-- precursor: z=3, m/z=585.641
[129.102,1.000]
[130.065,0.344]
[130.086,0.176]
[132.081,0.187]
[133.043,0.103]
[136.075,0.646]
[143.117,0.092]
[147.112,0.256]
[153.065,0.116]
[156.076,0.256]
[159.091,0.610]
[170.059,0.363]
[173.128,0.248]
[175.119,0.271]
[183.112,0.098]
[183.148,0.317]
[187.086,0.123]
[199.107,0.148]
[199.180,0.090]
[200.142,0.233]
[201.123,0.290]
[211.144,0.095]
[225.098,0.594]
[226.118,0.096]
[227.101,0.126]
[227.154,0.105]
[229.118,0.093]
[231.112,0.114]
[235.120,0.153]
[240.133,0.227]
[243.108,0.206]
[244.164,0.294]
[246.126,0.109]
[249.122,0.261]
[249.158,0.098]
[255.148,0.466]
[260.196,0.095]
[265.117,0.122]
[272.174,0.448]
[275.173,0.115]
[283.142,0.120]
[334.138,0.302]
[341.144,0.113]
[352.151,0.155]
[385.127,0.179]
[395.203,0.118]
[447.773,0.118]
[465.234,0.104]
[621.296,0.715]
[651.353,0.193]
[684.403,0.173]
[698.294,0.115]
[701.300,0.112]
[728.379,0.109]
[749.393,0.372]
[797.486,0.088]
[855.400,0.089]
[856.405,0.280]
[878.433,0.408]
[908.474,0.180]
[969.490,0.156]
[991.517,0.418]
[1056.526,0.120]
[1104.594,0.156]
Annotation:
136.075,Imm-Y
159.091,Imm-W
175.119,y1
272.174,a2
334.138,internal STY-H2O
352.151,internal STY
395.203,y3
465.234,internal LSTY
621.296,y5
728.379,y12++
749.393,y6
878.433,y7
991.517,y8
1104.594,y9
Peptide: WLSTYLLEKPEGYR
Posterior probability: 99%
Mods: none
Matched intensity: 33%
Bond coverage: 8 of 13
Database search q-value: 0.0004
Measured neutral mass: 1753.901 Da
Order not fixed by the main ion series: W1-L2, S3-Y5, P10-E11, G12-Y13

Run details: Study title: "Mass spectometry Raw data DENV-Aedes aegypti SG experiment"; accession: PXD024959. The study's record names Aedes aegypti and Dengue virus. Proteins were cut into peptides with trypsin.